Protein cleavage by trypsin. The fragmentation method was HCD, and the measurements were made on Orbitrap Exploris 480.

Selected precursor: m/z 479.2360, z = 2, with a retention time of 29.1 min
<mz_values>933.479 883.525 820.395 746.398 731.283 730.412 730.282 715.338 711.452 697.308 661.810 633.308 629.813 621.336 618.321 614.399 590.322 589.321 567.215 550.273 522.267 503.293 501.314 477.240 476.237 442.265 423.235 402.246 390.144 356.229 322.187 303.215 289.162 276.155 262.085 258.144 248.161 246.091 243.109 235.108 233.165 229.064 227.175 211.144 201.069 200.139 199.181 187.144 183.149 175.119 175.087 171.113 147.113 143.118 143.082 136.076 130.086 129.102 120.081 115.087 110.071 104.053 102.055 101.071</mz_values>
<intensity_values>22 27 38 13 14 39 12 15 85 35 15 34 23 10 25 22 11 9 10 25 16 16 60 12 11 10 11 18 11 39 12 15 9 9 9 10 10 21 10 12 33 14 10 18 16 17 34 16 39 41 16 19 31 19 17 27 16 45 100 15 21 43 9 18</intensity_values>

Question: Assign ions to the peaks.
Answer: {"175.119": "y1", "289.162": "y2", "550.273": "y4", "697.308": "y5", "633.308": "y5-CH4SO", "746.398": "y6-CH4SO", "233.165": "a2", "104.053": "immonium M", "120.081": "immonium F"}

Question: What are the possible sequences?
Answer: FLM(ox)NFNR - 95%
Probable co-eluting peptide: DGGHAEYLLAEEK (3+), giving y1 147.113, y2 276.155, y4 476.237, b6 567.215, y5 589.321, b7 730.282